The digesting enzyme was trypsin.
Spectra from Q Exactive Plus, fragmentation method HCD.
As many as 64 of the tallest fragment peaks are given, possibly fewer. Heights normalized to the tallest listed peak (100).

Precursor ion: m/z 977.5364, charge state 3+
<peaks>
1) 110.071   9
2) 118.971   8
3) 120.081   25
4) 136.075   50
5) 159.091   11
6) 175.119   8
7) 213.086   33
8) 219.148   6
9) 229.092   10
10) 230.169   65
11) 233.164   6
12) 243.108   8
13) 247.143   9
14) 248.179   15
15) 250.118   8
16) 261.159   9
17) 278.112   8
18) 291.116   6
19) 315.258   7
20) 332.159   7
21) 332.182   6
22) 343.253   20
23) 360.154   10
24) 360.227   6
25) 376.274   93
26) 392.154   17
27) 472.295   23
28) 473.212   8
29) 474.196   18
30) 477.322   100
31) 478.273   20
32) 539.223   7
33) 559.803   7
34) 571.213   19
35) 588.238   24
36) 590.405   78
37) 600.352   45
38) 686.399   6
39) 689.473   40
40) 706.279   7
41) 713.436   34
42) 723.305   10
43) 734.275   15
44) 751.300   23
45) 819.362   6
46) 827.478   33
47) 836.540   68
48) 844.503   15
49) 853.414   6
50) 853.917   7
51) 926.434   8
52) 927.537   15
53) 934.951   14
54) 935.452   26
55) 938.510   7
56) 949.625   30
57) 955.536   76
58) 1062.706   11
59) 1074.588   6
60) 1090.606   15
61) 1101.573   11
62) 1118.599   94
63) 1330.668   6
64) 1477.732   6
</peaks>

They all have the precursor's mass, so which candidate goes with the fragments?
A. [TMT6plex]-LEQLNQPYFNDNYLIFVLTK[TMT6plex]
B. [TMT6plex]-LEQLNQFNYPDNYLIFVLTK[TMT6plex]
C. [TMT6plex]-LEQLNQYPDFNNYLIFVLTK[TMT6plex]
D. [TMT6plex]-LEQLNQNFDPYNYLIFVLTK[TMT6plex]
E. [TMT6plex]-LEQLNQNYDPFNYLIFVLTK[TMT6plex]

C
Tally of matched b and y ions: 13 for A, 13 for B, 16 for C, 13 for D and 13 for E.

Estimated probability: 0.99
Peak identities: 120.081 [imm F], 136.075 [imm Y], 213.086 [int. PD], 219.148 [int. FV-28], 229.092 [int. NN], 230.169 [whole tag], 233.164 [int. IF-28], 243.108 [int. NQ], 247.143 [int. FV], 250.118 [int. NY-28], 261.159 [int. IF], 278.112 [int. NY], 315.258 [a1], 343.253 [b1], 360.154 [int. PDF], 360.227 [int. IFV], 376.274 [y1], 392.154 [int. NNY], 472.295 [b2], 474.196 [int. PDFN], 477.322 [y2], 539.223 [int. FNNY], 588.238 [int. PDFNN], 590.405 [y3], 600.352 [b3], 689.473 [y4], 713.436 [b4], 751.300 [int. PDFNNY], 827.478 [b5], 836.540 [y5], 927.537 [a6], 938.510 [b6-17], 949.625 [y6], 955.536 [b6], 1062.706 [y7], 1090.606 [a7], 1101.573 [b7-17], 1118.599 [b7], 1330.668 [b9], 1477.732 [b10]